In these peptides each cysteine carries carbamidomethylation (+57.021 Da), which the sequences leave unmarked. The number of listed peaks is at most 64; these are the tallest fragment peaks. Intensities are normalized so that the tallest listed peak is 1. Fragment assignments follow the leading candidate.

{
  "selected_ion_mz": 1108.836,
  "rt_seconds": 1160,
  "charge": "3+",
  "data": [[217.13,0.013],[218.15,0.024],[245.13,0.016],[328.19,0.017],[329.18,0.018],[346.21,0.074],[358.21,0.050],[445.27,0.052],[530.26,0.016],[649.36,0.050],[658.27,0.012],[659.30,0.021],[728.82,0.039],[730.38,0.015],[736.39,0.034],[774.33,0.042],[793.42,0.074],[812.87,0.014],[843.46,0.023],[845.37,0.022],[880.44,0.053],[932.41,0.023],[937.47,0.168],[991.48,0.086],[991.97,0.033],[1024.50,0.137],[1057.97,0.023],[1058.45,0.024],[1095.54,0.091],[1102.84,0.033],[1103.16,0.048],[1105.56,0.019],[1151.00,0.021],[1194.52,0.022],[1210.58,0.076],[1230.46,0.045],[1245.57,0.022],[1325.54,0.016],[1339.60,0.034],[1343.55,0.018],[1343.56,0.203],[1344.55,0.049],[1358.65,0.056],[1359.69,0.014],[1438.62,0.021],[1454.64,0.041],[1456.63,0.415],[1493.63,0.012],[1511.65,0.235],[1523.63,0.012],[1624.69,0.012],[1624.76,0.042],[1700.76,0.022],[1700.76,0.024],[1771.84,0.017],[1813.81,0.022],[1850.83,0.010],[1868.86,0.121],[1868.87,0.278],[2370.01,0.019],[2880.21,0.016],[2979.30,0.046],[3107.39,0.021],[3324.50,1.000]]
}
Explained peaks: 218.15 is y2, 346.21 is y3, 358.21 is internal LPF, 445.27 is y4, 530.26 is internal PFLGD, 649.36 is y6, 728.82 is b13++, 736.39 is y7, 793.42 is y8, 812.87 is y17++, 880.44 is y9, 937.47 is y10, 991.48 is y20++, 1024.50 is y11, 1057.97 is b19++, 1095.54 is y12, 1102.84 is prec-H2O+++, 1103.16 is prec-NH3+++, 1151.00 is b21++, 1194.52 is b22++, 1210.58 is y13, 1230.46 is b11, 1245.57 is b12-H3PO4, 1325.54 is b12-H2O, 1339.60 is y14, 1343.55 is b12, 1358.65 is b13-H3PO4, 1438.62 is b13-H2O, 1454.64 is y15, 1456.63 is b13, 1493.63 is y16-H2O, 1511.65 is y16, 1624.76 is y17, 1700.76 is b15, 1771.84 is y18, 1813.81 is b16, 1850.83 is y19-H2O, 1868.87 is y19, 2370.01 is b22-H2O, 2880.21 is b28, 2979.30 is b29, 3107.39 is b30, 3324.50 is prec
Assignment: STGSNS[+79.9663]PKDEFILPFLGDEDASGSGSGFVQAK
Confidence: 65%
Close rivals: STGS[+79.9663]NSPKDEFILPFLGDEDASGSGSGFVQAK (confidence 15%); S[+79.9663]TGSNSPKDEFILPFLGDEDASGSGSGFVQAK (confidence 10%); ST[+79.9663]GSNSPKDEFILPFLGDEDASGSGSGFVQAK (confidence 5%)
These differ only in where the modification sits.
Neutral mass: 3323.486 Da

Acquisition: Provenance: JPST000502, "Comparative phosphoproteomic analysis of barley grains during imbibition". Sample conditions: organism: Hordeum vulgare; strain: Golden Promise; material: embryo; extract: phosphopeptide enrichment (HAMMOC, titania). Digestion was done with trypsin. MS used: TripleTOF 5600.